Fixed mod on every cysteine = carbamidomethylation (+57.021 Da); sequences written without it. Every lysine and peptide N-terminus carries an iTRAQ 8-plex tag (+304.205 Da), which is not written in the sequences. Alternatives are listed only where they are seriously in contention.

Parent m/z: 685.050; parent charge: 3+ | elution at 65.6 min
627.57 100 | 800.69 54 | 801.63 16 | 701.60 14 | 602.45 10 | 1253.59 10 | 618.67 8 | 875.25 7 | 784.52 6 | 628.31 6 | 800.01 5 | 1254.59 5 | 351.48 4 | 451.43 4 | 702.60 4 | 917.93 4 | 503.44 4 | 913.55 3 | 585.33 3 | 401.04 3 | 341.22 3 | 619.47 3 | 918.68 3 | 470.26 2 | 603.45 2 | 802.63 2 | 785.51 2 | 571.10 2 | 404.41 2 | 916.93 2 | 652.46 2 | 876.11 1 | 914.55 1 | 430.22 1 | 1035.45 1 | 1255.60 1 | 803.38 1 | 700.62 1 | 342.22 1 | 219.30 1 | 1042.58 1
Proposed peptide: VVVVVPNEEDW[Dioxidation]K
How sure: fairly high
Modified residues: dioxidation on W11 | Backbone bonds with an ion: 9 of 11 | Protein: Heterogeneous nuclear ribonucleoprotein U-like protein 2 (Hnrnpul2, A6HZV0) | Location: 570-581 | Order not fixed by the main ion series: P6-N7, D10-W11
Identified fragments: 627.57 is y7(2+), 800.69 is b5, 801.63 is b5 iso1, 701.60 is b4, 602.45 is b3, 1253.59 is y7, 618.67 is y7-H2O(2+), 784.52 is y3, 1254.59 is y7 iso1, 351.48 is b4(2+), 451.43 is y1, 702.60 is b4 iso1, 503.44 is b2, 913.55 is y4, 603.45 is b3 iso1, 785.51 is y3 iso1, 404.41 is b1, 914.55 is y4 iso1, 1042.58 is y5

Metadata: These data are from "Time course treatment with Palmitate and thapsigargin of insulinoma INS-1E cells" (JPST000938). Species of origin: Rattus rattus. The sample: material: INS-1E insulinoma cells; strain: INS-1E. Proteolytic enzyme: trypsin. Instrument: LTQ Orbitrap Velos, CID. Fragments were measured at unit resolution, so match them within 0.5 m/z.